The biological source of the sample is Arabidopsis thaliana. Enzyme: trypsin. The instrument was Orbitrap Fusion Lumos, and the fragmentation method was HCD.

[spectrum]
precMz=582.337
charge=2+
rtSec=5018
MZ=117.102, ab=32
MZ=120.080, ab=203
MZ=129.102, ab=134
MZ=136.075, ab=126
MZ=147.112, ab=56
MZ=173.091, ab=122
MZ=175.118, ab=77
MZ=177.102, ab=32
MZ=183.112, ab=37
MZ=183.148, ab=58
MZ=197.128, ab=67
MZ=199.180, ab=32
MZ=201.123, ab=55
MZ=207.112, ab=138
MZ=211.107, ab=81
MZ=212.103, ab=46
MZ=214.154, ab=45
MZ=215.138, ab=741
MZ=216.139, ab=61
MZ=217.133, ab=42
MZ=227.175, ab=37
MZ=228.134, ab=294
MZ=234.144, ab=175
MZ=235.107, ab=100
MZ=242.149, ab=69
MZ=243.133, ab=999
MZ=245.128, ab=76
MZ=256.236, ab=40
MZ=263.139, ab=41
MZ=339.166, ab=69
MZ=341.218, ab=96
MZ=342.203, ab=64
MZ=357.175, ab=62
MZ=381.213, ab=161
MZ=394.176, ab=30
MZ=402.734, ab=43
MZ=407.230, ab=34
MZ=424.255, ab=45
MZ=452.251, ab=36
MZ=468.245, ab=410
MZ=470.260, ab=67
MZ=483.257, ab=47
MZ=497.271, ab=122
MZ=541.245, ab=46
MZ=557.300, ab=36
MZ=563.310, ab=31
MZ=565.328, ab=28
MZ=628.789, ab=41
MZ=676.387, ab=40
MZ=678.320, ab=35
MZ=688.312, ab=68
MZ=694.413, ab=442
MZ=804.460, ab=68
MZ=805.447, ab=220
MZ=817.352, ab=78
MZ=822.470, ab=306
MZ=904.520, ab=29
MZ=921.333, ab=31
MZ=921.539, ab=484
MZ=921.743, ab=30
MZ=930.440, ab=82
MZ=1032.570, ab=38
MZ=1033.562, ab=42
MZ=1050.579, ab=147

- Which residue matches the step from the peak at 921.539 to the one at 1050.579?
  The interval measures 129.040 and matches glutamate (E), residue mass 129.043.

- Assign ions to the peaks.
  b2 = 243.133; a2 = 215.138; y8 = 921.539; y6 = 694.413; y4 = 468.245; y7 = 822.470; int. VQ = 228.134; y7-NH3 = 805.447; immonium F = 120.080; y2 = 234.144; y3 = 381.213; y9 = 1050.579; int. SF-CO = 207.112; y1-H2O = 129.102; int. SF = 235.107; int. VQI = 341.218; int. QI = 242.149; int. EVQ-H2O = 339.166; y7-H2O = 804.460; b4 = 470.260; b3 = 342.203; int. EVQ = 357.175; y1 = 147.112; int. LS = 201.123; int. QI-CO = 214.154; y7-H2O++ = 402.734; y9-NH3 = 1033.562; y9-H2O = 1032.570; int. IL = 227.175; int. LS-H2O = 183.112; b4-H2O = 452.251; int. IL-CO = 199.180; y8-NH3 = 904.520; b5-H2O = 565.328

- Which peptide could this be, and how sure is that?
  1. LEVQILSFSK (99%)

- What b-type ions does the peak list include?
  b2, b3 and b4.

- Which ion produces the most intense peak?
  At m/z 243.133: b2, corresponding to the first 2 residues (LE), charge 1+.